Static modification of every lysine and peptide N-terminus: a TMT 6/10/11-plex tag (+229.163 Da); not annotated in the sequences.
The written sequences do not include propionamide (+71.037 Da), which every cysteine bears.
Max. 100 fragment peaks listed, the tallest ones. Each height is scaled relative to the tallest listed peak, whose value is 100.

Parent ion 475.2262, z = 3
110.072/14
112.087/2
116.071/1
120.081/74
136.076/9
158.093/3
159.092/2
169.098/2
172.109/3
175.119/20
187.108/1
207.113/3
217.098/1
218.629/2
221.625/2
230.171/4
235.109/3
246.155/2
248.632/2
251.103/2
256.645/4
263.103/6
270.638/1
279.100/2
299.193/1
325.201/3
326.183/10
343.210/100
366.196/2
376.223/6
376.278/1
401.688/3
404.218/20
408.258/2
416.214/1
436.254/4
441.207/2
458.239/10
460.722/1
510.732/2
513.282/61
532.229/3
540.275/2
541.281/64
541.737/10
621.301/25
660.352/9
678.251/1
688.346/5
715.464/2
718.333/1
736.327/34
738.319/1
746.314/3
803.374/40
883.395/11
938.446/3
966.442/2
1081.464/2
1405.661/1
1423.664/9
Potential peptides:
#1 CHFDYDPAR, 0.99
PTMs: only the fixed ones
Chemical formula: C60[13C]4H91N16[15N]O18S
Monoisotopic mass: 1422.6553 Da
Explained intensity: 91%
Cleavages seen: 8 of 8
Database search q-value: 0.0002
Peak assignments:
343.210	y(3)+
120.081	imm. F
541.281	b(2)+
513.282	a(2)+
803.374	b(4)+
736.327	y(6)+
621.301	y(5)+
175.119	y(1)+
404.218	b(1)+
110.072	imm. H
883.395	y(7)+
326.183	y(3)-NH3+
458.239	y(4)+
660.352	a(3)+
136.076	imm. Y
1423.664	prec+
263.103	internal FD
376.223	a(1)+
688.346	b(3)+
230.171	cleaved tag
938.446	a(5)+
172.109	y(3)++
325.201	y(3)-H2O+
532.229	b(6)-H2O++
235.109	internal FD-CO
158.093	y(1)-NH3+
169.098	internal PA
251.103	internal DY-CO
246.155	y(2)+
112.087	imm. R-NH3
1081.464	b(6)+
966.442	b(5)+
279.100	internal DY
510.732	y(8)++
441.207	y(4)-NH3+

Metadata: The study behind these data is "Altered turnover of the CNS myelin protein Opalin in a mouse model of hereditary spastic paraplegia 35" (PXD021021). Derived from Mus musculus. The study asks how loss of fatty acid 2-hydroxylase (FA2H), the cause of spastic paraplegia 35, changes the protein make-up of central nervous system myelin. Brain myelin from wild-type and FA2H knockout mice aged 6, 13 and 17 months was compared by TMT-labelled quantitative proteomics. Experimental condition: material: brain myelin; mixed conditions: wild type and FA2H knockout at 6, 13 and 17 months. The protease here was trypsin. These spectra were measured on LTQ Orbitrap Velos. Fragment peaks have been charge-reduced to 1+ wherever their charge could be determined.